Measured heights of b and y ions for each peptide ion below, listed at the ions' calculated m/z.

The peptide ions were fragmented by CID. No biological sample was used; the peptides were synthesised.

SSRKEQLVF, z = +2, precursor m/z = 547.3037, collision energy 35
166.086	1	y1
175.071	1	b2
230.137	1	b4++
265.155	3	y2
294.659	1	b5++
331.172	3	b3
358.688	4	b6++
378.239	1	y3
382.221	1	y6++
415.230	10	b7++
459.267	3	b4
460.272	1	y7++
464.764	100	b8++
503.788	1	y8++
506.297	1	y4
588.310	5	b5
635.340	1	y5
716.369	8	b6
763.435	1	y6
829.453	8	b7
919.536	1	y7
928.521	2	b8

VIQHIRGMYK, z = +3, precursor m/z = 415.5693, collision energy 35
147.113	2	y1
213.160	10	b2
221.112	1	y3++
296.184	1	b5++
310.176	1	y2
327.673	4	y5++
341.218	2	b3
374.235	3	b6++
384.215	8	y6++
452.745	14	y7++
468.266	2	b8++
478.277	2	b4
498.238	2	y4
516.774	100	y8++
549.797	9	b9++
573.316	28	y9++
591.361	1	b5
654.339	1	y5
747.462	1	b6
767.423	1	y6
804.484	1	b7
904.482	1	y7
935.524	1	b8

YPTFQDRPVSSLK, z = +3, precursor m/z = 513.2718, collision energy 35
147.113	1	y1
260.197	1	y2
261.123	23	b2
267.168	1	y5++
315.695	1	y6++
347.229	1	y3
362.171	2	b3
393.745	9	y7++
434.261	2	y4
451.259	6	y8++
454.717	6	b7++
503.243	1	b8++
509.239	1	b4
533.329	1	y5
588.822	27	y10++
630.382	56	y6
637.298	2	b5
639.346	100	y11++
639.809	79	b11++
687.872	71	y12++
696.351	6	b12++
752.325	3	b6
786.483	2	y7
901.510	1	y8
908.426	1	b7
1029.569	1	y9
1104.547	1	b9
1176.637	1	y10
1278.611	1	b11

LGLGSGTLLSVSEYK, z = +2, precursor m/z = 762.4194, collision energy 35
284.197	3	b3
310.176	16	y2
341.218	4	b4
428.250	5	b5
439.219	9	y3
485.272	2	b6
526.251	58	y4
586.320	5	b7
592.314	1	y11++
620.825	4	y12++
625.319	23	y5
677.367	34	y13++
699.404	17	b8
705.877	11	y14++
712.351	100	y6
812.488	20	b9
825.435	75	y7
899.520	5	b10
938.519	45	y8
998.588	9	b11
1039.567	25	y9
1085.620	4	b12
1096.589	64	y10
1183.620	33	y11
1214.663	11	b13
1240.642	52	y12
1353.726	2	y13
1377.726	5	b14
1410.747	3	y14

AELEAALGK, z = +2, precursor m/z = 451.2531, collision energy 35
147.113	4	y1
201.087	40	b2
204.134	9	y2
230.150	1	y5++
314.171	19	b3
317.218	7	y3
351.213	8	y7++
388.255	14	y4
443.214	100	b4
459.293	59	y5
514.251	9	b5
585.288	6	b6
588.335	55	y6
698.372	8	b7
701.419	83	y7
755.393	4	b8
830.462	2	y8

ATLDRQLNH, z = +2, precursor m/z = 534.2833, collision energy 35
156.077	52	y1
173.092	5	b2
256.135	2	y4++
270.120	13	y2
279.156	2	b5++
286.176	4	b3
334.185	19	y5++
343.185	2	b6++
383.204	15	y3
391.699	41	y6++
401.203	19	b4
448.241	48	y7++
456.749	84	b8++
498.765	48	y8++
557.304	12	b5
667.363	23	y5
685.363	13	b6
782.390	35	y6
798.447	29	b7
895.474	42	y7
912.490	100	b8
996.522	1	y8